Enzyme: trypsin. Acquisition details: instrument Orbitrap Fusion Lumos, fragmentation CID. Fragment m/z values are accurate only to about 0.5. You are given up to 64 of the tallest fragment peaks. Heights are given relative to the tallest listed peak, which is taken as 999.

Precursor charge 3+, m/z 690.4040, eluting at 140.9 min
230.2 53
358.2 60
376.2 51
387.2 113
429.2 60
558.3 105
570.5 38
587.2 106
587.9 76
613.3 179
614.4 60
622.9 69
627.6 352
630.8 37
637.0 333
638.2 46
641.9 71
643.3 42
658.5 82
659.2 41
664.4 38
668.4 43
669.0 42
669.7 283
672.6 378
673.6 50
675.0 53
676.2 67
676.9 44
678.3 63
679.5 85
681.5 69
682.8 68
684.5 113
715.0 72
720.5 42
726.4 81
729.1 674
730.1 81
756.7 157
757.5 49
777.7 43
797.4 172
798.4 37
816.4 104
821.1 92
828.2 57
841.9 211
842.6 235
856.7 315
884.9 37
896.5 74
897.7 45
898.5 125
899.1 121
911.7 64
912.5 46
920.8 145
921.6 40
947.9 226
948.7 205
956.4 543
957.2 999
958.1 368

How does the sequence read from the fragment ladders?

At charge 3+, a precursor m/z of 690.4040 gives a neutral mass of 2068.190 Da.

With water plus a proton (19.018) as the starting point, the y ladder from the C-terminus reads:
y 387.2: +368.2 = an open gap
y 613.3: +226.1 = a gap that fits E + P, or L/I + L/I (order open)
y 726.4: +113.1 = L/I
y 797.4: +71.0 = A
y 896.5: +99.1 = V
End of the y ladder to MH+: 1172.7 = an open gap

b ladder, read from the N-terminal end, beginning with a proton (1.007):
b1 358.2: +357.2 = Q with the terminal +229.16
b2 429.2: +71.0 = A
b3 558.3: +129.1 = E
b5 816.4: +258.1 = perhaps E + E

Given the precursor mass, the b ion at 816.4 and the y ion at 896.5 break bonds that are 357.3 apart: K(+229.16)

That gives (tmt)-QAE<gap 258.1>K(tmt)VAL<gap 226.1><gap 368.2>; these steps do not settle the rest. Mass does not tell L from I, so L stands for either.

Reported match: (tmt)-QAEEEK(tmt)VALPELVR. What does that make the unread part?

EE accounts for the 258.1 gap (calc. 258.085).
PE accounts for the 226.1 gap (calc. 226.095).
LVR accounts for the 368.2 gap (calc. 368.254).
Calculated mass 2068.193 Da; observed 2068.190 Da.

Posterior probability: 0.99
Fragment assignments:
b9²⁺: 729.1
b8²⁺: 672.6
y9²⁺: 627.6
b7²⁺: 637.0
y13²⁺: 856.7
b13²⁺: 947.9
b11²⁺: 841.9
y5: 613.3
y7: 797.4
y11²⁺: 756.7
b12²⁺: 898.5
p-H2O³⁺: 684.5
y3: 387.2
b6²⁺: 587.2
b3: 558.3
b5: 816.4
y12²⁺: 821.1
y6: 726.4
y8: 896.5
b2: 429.2
y5 isotope: 614.4
b1: 358.2
y8 isotope: 897.7